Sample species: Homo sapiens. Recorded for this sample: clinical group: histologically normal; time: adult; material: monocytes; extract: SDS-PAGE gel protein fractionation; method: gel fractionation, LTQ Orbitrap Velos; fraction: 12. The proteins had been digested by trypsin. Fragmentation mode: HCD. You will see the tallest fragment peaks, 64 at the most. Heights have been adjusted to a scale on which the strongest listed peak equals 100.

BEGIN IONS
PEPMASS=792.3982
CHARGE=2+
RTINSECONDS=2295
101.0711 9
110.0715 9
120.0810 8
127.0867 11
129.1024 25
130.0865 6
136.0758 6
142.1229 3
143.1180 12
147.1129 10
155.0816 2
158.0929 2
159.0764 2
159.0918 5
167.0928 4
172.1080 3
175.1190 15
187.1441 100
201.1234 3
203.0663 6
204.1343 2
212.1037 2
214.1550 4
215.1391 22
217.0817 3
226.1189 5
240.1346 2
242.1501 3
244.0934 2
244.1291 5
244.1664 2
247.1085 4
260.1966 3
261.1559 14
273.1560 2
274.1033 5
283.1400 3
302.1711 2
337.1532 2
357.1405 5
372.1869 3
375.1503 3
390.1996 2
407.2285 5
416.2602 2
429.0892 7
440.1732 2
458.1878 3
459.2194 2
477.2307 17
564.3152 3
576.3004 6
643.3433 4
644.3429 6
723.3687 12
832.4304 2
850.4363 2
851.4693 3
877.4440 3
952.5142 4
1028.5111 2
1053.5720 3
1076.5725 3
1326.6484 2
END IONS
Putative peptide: [+43.0058]-TLSDATTKFVSENK (99%)
Formula: C67H110N18O26; Mass error: -1.3 ppm; Matched intensity: 30%; From protein: CYFIP-related Rac1 interactor B (CYRIB, Q9NUQ9); Residues: 200-213; Precursor neutral mass: 1582.782 Da; Residues whose order the peaks leave open: T1-L2, S3-A5
Matched peaks: [(120.0810, "imm F"), (129.1024, "y1-H2O"), (130.0865, "y1-NH3"), (147.1129, "y1"), (240.1346, "b2-H2O"), (244.1291, "y2-NH3"), (261.1559, "y2"), (274.1033, "internal-SDA"), (372.1869, "y3-H2O"), (375.1503, "internal-SDAT"), (390.1996, "y3"), (459.2194, "y4-H2O"), (477.2307, "y4"), (576.3004, "y5"), (723.3687, "y6"), (851.4693, "y7"), (952.5142, "y8"), (1053.5720, "y9"), (1326.6484, "y12")]